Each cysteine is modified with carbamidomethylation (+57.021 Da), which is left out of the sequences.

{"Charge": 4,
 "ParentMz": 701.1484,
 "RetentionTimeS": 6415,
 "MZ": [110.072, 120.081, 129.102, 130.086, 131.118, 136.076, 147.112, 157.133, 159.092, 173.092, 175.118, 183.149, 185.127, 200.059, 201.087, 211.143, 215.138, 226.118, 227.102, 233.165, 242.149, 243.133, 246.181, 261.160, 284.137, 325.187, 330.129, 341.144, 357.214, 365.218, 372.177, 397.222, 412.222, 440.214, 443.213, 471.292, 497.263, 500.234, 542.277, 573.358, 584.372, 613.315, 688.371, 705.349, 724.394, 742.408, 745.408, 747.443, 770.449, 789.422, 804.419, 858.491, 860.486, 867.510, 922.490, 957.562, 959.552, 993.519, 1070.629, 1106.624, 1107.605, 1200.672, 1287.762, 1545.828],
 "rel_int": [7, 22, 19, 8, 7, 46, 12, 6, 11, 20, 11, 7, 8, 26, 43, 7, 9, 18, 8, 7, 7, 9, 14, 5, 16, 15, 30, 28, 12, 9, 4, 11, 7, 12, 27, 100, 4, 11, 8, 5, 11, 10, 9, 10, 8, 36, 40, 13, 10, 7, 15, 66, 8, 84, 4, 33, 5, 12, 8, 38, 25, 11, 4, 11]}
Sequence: IANSDKLPPGLPENVYILPWIPQVK
Reliability: highly likely
Mass error: +4.2 ppm
Explained intensity: 47%
Bonds covered: 11 of 24
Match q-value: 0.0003
From protein: UDP-glucuronosyltransferase 1-1 isoform X1 (LOC107965199, A0A7M7ITZ0)
Protein positions: 326-350
Species: Apis mellifera
Order not shown by the fragments: I1-A2, N3-L7, P8-G10, P12-V15, Y16-L18, P22-Q23
Peaks accounted for: 129.102 (y1-H2O); 130.086 (y1-NH3); 136.076 (Y immonium); 147.112 (y1); 157.133 (a2); 159.092 (W immonium); 185.127 (b2); 246.181 (y2); 325.187 (int. PQV); 341.144 (int. PEN); 357.214 (y3-NH3); 365.218 (int. LPPG); 397.222 (int. LPW); 440.214 (int. PENV); 471.292 (y4); 497.263 (b10²⁺); 584.372 (y5); 724.394 (b7-H2O); 742.408 (b7); 770.449 (y6); 867.510 (y7); 993.519 (b10); 1106.624 (b11); 1545.828 (b15)

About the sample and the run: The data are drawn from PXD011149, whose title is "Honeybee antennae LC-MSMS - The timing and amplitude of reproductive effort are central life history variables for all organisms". The origin of the sample is Apis mellifera. Proteolytic enzyme: trypsin. The instrument in this experiment was Q Exactive.